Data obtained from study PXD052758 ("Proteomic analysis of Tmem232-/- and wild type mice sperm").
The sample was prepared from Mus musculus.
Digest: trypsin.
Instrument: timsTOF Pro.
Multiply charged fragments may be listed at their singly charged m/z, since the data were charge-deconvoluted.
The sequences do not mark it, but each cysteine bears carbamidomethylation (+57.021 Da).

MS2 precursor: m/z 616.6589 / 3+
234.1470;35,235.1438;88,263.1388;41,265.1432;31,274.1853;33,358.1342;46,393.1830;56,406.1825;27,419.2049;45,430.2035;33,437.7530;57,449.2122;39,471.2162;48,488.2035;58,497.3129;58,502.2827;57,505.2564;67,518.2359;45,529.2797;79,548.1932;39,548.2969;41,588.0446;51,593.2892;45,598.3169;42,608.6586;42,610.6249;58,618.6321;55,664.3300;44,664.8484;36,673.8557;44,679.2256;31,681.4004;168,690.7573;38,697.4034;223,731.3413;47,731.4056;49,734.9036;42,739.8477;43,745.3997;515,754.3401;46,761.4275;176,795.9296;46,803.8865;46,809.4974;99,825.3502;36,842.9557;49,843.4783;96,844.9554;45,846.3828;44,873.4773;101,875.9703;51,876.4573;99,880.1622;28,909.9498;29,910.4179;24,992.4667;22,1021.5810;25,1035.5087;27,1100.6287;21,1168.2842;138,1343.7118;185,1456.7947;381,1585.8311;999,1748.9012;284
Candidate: VYELDQNLKPTKPM[Oxidation]R
Estimated confidence: medium, 75%
Other candidates: VYELDQNLKPTKP[Oxidation]MR (very low, 20%)
Source protein: Phosphoglycerate mutase 2 (Pgam2, O70250)
Protein's organism: Mus musculus
Precursor neutral mass: 1846.955 Da
Identified fragments (top candidate): 419.20 [y3]; 745.40 [y6]; 1100.63 [y9]; 1343.71 [y11]; 1456.79 [y12]; 1585.83 [y13]; 529.28 [y13 3+]; 1748.90 [y14]; 263.14 [b2]; 505.26 [b4]; 681.40 [y6-CH4SO]; 809.50 [y7-CH4SO]; 235.14 [a2]; 358.13 [internal-DQN]; 471.22 [internal-LDQN]